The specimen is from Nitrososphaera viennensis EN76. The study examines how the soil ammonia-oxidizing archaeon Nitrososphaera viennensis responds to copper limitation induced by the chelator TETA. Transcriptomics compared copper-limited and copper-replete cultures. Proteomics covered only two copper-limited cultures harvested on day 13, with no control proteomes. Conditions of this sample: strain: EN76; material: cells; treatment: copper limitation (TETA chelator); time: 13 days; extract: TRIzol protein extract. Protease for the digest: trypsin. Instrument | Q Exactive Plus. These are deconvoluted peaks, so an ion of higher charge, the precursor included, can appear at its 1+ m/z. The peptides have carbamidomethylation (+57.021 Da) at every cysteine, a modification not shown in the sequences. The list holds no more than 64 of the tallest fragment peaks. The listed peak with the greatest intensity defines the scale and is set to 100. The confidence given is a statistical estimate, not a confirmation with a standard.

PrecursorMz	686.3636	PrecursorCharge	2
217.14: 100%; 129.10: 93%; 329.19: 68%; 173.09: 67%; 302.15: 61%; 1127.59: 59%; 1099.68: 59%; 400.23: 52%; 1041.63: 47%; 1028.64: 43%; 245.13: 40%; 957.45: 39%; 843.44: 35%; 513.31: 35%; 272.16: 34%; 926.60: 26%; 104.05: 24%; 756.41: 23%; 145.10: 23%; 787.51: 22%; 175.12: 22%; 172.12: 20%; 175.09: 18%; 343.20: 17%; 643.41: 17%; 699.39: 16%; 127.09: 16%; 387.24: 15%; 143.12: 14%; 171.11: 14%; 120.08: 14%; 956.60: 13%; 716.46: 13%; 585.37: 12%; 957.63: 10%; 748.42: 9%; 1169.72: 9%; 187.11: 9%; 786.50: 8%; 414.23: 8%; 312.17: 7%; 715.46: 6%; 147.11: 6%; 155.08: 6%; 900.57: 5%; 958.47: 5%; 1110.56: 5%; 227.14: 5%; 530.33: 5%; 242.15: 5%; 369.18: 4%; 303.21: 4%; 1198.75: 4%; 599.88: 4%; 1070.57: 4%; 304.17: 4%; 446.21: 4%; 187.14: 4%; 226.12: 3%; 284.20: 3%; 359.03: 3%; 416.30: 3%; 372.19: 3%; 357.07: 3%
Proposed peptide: MLGLNSGWIAPGR
P(correct): 0.99
Not ruled out: none
Modifications: none; Formula: C61H98N18O16S; Monoisotopic mass: 1370.7129 Da; Precursor error: -0.2 ppm; Intensity explained: 46%; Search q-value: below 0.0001; Protein: Putative amidohydrolase (NVIE_021900, A0A060HSM3); Protein positions: 338-350; Species: Nitrososphaera viennensis; Measured neutral mass: 1370.713 Da; Stretches of unproven order: M1-L2, L4-N5, P11-G12
Peak assignments: 104.05 is M immonium, 127.09 is int(PG-CO), 143.12 is int(LG-CO), 155.08 is int(PG), 171.11 is int(LG), 175.12 is y1+, 217.14 is a2+, 226.12 is int(APG), 245.13 is b2+, 284.20 is int(LGL), 302.15 is b3+, 312.17 is y3-NH3+, 329.19 is y3+, 372.19 is int(GLNS), 400.23 is y4+, 513.31 is y5+, 699.39 is y6+, 756.41 is y7+, 843.44 is y8+, 1070.57 is y10+, 1110.56 is y11-NH3+, 1127.59 is y11+